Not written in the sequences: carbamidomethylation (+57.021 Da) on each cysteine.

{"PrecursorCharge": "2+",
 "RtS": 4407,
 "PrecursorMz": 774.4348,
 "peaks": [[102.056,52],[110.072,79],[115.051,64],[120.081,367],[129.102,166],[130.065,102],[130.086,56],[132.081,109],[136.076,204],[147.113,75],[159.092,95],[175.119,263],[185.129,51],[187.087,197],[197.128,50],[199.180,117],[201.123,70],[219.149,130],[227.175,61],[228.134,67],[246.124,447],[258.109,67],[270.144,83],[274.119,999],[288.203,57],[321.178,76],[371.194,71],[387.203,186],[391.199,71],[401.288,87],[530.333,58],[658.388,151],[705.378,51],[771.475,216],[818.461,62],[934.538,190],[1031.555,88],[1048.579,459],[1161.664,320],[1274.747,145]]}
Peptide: SWLINYIQEILR
Estimated confidence: almost certain
Mods: none; Elemental formula: C73H114N18O19; Theoretical neutral mass: 1546.8508 Da; Protein match: Dynein axonemal heavy chain 7 (DNAH7, Q8WXX0); Residues: 2227-2238; Protein's organism: Homo sapiens; Stretches of unproven order: S1-W2
Fragment matches: b2+ at 274.12 | y8+ at 1048.58 | a2+ at 246.12 | y9+ at 1161.66 | y1+ at 175.12 | y6+ at 771.48 | immonium Y at 136.08 | y7+ at 934.54 | b3+ at 387.20 | y5+ at 658.39 | y10+ at 1274.75 | int. LI-CO at 199.18 | immonium W at 159.09 | y8-NH3+ at 1031.56 | y3+ at 401.29 | int. INY at 391.20 | int. IQE at 371.19 | int. IN at 228.13 | int. QE at 258.11 | int. LI at 227.18 | y4+ at 530.33 | y2+ at 288.20 | immonium E at 102.06

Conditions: Sample source (organism): Homo sapiens. Enzyme: trypsin. Peptides were fragmented with HCD.